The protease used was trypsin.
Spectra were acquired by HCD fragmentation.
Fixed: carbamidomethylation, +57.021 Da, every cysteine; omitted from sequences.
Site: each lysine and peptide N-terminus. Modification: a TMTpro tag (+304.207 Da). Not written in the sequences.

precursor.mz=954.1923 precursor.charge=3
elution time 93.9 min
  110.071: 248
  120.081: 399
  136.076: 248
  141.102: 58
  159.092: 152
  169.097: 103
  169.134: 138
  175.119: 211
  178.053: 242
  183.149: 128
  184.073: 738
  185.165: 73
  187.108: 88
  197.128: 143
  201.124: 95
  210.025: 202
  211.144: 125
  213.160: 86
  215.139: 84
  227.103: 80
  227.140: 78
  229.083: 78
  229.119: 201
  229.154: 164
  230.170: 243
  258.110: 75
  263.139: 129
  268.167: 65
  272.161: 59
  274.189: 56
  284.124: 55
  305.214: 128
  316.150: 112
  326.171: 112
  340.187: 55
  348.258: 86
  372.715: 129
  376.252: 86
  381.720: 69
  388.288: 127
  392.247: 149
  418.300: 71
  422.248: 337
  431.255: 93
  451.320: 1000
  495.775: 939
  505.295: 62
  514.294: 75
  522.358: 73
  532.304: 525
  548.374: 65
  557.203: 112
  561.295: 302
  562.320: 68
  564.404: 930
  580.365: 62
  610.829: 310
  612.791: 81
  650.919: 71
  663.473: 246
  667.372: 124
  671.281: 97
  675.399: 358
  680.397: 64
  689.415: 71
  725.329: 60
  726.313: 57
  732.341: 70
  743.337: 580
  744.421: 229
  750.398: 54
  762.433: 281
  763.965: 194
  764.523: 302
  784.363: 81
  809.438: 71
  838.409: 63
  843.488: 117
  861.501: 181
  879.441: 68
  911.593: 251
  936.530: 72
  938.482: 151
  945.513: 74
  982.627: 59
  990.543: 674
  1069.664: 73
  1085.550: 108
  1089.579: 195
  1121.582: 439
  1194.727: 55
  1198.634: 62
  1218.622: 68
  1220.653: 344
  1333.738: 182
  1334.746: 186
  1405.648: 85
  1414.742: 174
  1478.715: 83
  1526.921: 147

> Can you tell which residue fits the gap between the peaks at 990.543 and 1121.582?
The spacing comes out at 131.039. That corresponds to methionine (M), residue mass 131.040.

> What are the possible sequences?
AEGISVEMVIVEDDSAFTVLK
Chance of being right: 99%

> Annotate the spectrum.
m/z 120.08: Imm-F
m/z 305.21: whole tag
m/z 316.15: int SVE
m/z 348.26: a1+
m/z 376.25: b1+
m/z 451.32: y1+
m/z 505.30: b2+
m/z 562.32: b3+
m/z 564.40: y2+
m/z 663.47: y3+
m/z 675.40: b4+
m/z 744.42: b5-H2O+
m/z 762.43: b5+
m/z 764.52: y4+
m/z 843.49: b6-H2O+
m/z 861.50: b6+
m/z 911.59: y5+
m/z 982.63: y6+
m/z 990.54: b7+
m/z 1069.66: y7+
m/z 1121.58: b8+
m/z 1220.65: b9+
m/z 1333.74: b10+
m/z 1334.75: b10+ 13C

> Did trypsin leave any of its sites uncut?
None were missed.

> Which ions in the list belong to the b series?
b1, b2, b3, b4, b5, b6, b7, b8, b9 and b10.

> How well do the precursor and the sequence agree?
Taking 954.1885 as the calculated m/z, the error equals +4.0 ppm.